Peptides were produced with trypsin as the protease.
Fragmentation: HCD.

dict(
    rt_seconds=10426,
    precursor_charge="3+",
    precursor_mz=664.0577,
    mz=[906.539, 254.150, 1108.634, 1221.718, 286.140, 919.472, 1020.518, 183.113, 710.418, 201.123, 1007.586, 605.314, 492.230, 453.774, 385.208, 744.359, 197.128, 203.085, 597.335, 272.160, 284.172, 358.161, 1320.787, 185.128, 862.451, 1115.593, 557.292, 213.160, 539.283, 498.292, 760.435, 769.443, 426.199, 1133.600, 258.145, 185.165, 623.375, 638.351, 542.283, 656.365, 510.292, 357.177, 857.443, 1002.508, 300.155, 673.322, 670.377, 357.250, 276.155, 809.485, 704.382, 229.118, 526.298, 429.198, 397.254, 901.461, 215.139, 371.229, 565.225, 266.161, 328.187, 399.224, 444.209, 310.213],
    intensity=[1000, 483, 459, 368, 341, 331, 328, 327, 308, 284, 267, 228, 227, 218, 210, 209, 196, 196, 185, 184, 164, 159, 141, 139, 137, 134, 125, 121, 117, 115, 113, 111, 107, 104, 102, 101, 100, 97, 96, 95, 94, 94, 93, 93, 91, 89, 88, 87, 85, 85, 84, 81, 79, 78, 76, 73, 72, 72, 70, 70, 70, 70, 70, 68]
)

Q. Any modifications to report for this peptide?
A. No, there is none to report.

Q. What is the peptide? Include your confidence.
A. LSAIGDIVLTTPVLAELHK
Estimated confidence: 99%

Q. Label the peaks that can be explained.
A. 284.172 y2 | 397.254 y3 | 526.298 y4 | 597.335 y5 | 710.418 y6 | 809.485 y7 | 906.539 y8 | 453.774 y8++ | 1007.586 y9 | 1108.634 y10 | 1221.718 y11 | 1320.787 y12 | 201.123 b2 | 272.160 b3 | 557.292 b6 | 670.377 b7 | 769.443 b8 | 266.161 y2-H2O | 183.113 b2-H2O | 254.150 b3-H2O | 539.283 b6-H2O | 185.128 int(AI) | 185.165 int(IV-CO) | 197.128 int(PV) | 213.160 int(IV) | 215.139 int(LT) | 229.118 int(DI) | 286.140 int(IGD) | 300.155 int(TTP) | 310.213 int(PVL) | 328.187 int(DIV) | 357.177 int(AIGD) | 385.208 int(GDIV) | 399.224 int(IGDI) | 510.292 int(PVLAE) | 623.375 int(PVLAEL)

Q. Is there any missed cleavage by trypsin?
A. It has none.

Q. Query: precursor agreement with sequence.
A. Theory gives m/z 664.0576; the error is then +0.1 ppm.